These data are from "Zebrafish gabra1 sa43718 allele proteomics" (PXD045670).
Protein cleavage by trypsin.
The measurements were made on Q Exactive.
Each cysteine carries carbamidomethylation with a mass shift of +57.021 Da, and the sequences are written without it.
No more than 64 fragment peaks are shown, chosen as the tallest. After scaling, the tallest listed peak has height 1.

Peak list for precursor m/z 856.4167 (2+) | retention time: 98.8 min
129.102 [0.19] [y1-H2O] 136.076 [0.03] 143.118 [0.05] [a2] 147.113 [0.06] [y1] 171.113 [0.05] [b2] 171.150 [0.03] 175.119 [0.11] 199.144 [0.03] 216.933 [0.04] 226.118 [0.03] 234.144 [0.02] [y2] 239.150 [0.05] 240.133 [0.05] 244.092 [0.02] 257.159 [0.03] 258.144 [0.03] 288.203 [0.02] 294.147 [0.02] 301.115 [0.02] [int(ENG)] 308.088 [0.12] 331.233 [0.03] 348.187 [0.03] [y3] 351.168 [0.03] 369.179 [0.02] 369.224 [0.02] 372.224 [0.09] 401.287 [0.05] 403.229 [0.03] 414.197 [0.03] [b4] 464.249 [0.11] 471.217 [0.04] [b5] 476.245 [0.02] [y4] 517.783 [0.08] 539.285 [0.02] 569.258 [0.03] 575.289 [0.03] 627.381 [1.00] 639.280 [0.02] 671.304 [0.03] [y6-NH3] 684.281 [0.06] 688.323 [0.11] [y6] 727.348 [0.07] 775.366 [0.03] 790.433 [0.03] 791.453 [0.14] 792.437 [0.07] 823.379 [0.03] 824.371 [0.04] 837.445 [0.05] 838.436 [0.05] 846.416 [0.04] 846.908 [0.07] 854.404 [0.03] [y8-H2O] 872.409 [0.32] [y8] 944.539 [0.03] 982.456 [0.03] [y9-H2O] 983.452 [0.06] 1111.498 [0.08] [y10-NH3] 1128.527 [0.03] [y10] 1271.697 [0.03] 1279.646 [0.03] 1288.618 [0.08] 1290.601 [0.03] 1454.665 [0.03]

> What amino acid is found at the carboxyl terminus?
Lysine (K).

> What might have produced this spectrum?
AVENGIQQPSPDQNSK (99%)

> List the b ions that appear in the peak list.
b2, b4 and b5.

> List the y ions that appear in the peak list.
y1, y2, y3, y4, y6, y8 and y10.